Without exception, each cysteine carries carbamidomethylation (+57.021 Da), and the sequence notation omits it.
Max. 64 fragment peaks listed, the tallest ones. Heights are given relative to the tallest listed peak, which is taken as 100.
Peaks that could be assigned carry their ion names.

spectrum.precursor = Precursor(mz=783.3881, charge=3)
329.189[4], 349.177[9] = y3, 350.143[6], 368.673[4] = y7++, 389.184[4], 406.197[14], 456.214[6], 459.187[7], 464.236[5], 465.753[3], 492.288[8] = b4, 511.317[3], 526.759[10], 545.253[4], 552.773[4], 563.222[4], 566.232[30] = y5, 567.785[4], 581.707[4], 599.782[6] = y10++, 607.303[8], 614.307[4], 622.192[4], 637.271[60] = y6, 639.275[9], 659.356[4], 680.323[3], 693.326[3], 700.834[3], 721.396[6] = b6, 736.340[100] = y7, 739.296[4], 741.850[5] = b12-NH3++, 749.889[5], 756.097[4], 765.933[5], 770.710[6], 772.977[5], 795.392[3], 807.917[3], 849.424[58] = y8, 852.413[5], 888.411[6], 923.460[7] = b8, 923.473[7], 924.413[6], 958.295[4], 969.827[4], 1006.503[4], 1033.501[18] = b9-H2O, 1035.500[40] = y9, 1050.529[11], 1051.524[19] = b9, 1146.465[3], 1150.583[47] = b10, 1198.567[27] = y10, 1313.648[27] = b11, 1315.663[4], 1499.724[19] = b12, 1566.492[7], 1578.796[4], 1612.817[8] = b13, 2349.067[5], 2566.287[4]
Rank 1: ILHQTQDSQVYWIVACGSSR
Probability correct: 0.99
Modifications: only the fixed ones
Molecular formula: C102H158N30O32S
Precursor error: +1.9 ppm
Explained intensity: 69%
Cleavages seen: 11 of 19

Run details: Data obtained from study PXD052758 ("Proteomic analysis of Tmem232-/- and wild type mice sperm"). organism=Mus musculus. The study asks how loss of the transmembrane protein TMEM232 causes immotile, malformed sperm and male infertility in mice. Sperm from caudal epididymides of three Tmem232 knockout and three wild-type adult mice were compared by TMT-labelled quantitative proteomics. Sample conditions: material: sperm from caudal epididymis; time: 8 weeks old; multiplexed genotypes: Tmem232 knockout and wild type. The sample was digested using trypsin. The data come from timsTOF Pro. Where isotope peaks gave a fragment's charge, it was converted to its singly charged m/z.